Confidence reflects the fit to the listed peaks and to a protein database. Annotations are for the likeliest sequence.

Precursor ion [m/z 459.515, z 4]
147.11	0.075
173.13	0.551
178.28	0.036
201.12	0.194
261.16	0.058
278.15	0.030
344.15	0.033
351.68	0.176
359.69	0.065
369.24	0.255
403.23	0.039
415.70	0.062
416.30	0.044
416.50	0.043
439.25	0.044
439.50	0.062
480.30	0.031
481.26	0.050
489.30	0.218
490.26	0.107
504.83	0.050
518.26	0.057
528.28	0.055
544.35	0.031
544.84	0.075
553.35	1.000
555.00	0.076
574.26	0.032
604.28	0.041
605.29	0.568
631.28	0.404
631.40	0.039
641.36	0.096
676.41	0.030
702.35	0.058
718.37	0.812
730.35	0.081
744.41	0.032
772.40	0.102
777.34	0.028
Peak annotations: [(147.11, "y1"), (416.30, "y3"), (553.35, "y4"), (504.83, "y8++"), (369.24, "y9+++"), (631.40, "y11++"), (555.00, "y15+++"), (416.50, "y15++++"), (574.26, "b6"), (631.28, "b7"), (730.35, "b8"), (544.35, "y9-H2O++"), (544.84, "y9-NH3++"), (702.35, "a8")]
Rank 1: GDSRSAGVPSRVIHIRK
Confidence: 99%
Alternatives: none close
Modified residues: none
Calculated monoisotopic mass: 1834.0286 Da
Explained intensity: 39%
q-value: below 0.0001
Protein match: Polypyrimidine tract-binding protein 1 (PTBP1, P26599)
Protein positions: 49-65

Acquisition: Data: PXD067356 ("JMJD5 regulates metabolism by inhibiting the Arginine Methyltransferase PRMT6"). The study's record names Homo sapiens and Mus musculus. Experimental condition: genotype: JMJD5 wild type. Digestion enzyme: trypsin. The measurements used Orbitrap Fusion Lumos as the mass spectrometer and HCD for fragmentation.